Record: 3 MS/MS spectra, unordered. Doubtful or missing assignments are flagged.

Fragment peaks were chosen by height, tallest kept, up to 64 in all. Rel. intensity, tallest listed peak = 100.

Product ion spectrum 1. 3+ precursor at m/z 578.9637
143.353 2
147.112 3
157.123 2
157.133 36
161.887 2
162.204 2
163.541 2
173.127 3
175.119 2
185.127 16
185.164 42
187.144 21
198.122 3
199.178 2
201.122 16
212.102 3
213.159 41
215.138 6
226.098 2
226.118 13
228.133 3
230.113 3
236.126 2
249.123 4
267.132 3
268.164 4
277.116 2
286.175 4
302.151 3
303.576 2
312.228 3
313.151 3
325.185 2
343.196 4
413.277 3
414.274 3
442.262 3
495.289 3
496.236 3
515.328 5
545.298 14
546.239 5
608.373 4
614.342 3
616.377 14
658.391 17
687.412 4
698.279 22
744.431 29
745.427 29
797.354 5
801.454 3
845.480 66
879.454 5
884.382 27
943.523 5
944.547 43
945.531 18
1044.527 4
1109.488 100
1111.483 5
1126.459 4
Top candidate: AITIAGVPQSVTEC(cys)VK
Match probability: 0.35
Fragment ions: [(1109.488, "y9"), (157.133, "a2"), (884.382, "y7"), (698.279, "y5"), (185.127, "b2"), (797.354, "y6"), (546.239, "y9-H2O^2"), (286.175, "b3"), (608.373, "b7-H2O"), (343.196, "internal TIAG"), (268.164, "b3-H2O"), (313.151, "internal PQS"), (147.112, "y1"), (228.133, "internal AGV"), (325.185, "internal VPQ")]

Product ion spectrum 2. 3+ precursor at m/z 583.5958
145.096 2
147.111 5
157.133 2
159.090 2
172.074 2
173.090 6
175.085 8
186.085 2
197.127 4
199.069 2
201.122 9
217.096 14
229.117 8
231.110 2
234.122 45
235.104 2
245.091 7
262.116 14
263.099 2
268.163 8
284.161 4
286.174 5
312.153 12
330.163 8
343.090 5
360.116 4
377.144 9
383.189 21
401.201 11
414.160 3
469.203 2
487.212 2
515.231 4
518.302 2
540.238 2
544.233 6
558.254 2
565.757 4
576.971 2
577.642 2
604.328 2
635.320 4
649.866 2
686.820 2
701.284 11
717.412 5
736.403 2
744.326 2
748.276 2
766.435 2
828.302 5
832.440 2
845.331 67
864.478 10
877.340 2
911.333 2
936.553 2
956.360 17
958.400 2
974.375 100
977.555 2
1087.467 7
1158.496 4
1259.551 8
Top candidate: NFDLTAIPC(gsh)ANHK
Match probability: 0.80
Fragment ions: [(974.375, "y6"), (234.122, "a2"), (262.116, "b2"), (312.153, "internal DLT-H2O"), (401.201, "internal DLTA"), (201.122, "internal DL-CO"), (377.144, "b3"), (330.163, "internal DLT"), (268.163, "internal LTA-H2O"), (229.117, "internal DL"), (1259.551, "y9"), (245.091, "b2-NH3"), (1087.467, "y7"), (173.090, "internal TA"), (544.233, "y7^2"), (286.174, "internal LTA"), (147.111, "y1"), (360.116, "b3-NH3"), (1158.496, "y8"), (263.099, "internal FD"), (744.326, "y11^2"), (877.340, "y5"), (186.085, "internal AN"), (235.104, "internal FD-CO"), (686.820, "y10^2"), (145.096, "internal TA-CO")]

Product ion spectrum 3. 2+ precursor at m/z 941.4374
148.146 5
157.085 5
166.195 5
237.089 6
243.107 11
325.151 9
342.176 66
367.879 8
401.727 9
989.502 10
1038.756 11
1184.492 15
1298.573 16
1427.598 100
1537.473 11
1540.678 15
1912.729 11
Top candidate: VNQIGSVTESLQAC(gsh)K
Match probability: 0.40
Fragment ions: [(1427.598, "y11"), (342.176, "b3"), (1184.492, "y8"), (1540.678, "y12"), (243.107, "internal NQ"), (325.151, "b3-NH3")]

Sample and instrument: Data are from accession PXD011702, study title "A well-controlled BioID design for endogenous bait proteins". Biological source: Homo sapiens. Proteins were proteolysed with trypsin. Spectra were acquired on Q Exactive. Peaks come from MaxQuant's processed lists, in which most multiply charged fragments are given as 1+.